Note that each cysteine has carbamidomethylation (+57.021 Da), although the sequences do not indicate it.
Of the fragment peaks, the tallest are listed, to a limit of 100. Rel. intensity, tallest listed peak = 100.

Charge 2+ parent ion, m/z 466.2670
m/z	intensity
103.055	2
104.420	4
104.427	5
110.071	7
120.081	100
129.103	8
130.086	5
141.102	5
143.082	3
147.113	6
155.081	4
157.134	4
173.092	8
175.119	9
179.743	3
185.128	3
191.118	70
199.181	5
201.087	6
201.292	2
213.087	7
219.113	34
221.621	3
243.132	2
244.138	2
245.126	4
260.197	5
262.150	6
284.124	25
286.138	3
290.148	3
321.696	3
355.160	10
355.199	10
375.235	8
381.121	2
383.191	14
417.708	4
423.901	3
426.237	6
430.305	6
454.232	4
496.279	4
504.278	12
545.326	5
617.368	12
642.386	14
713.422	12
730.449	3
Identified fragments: 120.081: immonium F; 129.103: y1-H2O; 130.086: y1-NH3; 147.113: y1; 191.118: a2; 213.087: internal-PD; 219.113: b2; 260.197: y2; 262.150: a3; 284.124: internal-APD; 286.138: internal-DAV; 290.148: b3; 321.696: y6(2+); 355.160: internal-APDA; 383.191: internal-PDAV; 430.305: y4; 496.279: internal-PDAVL; 545.326: y5; 642.386: y6; 713.422: y7
Call: AFAPDAVLK
Conf.: secure, 99%
Modified residues: none | Molecular formula: C44H70N10O12 | Monoisotopic mass: 930.5175 Da | Bonds covered: 6 of 8 | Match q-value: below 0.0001 | Protein: N-acetyltransferase YedL (L490_5103, A0ABR4RET8) | Protein's organism: Bordetella bronchiseptica | Residues whose order the peaks leave open: A1-F2, A6-V7

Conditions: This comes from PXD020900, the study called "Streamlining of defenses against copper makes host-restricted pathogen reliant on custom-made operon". The analysed material came from Bordetella bronchiseptica. Conditions of this sample: material: cells; medium: Stainer-Scholte medium. The sample was digested using trypsin. The peptides were measured on Q Exactive.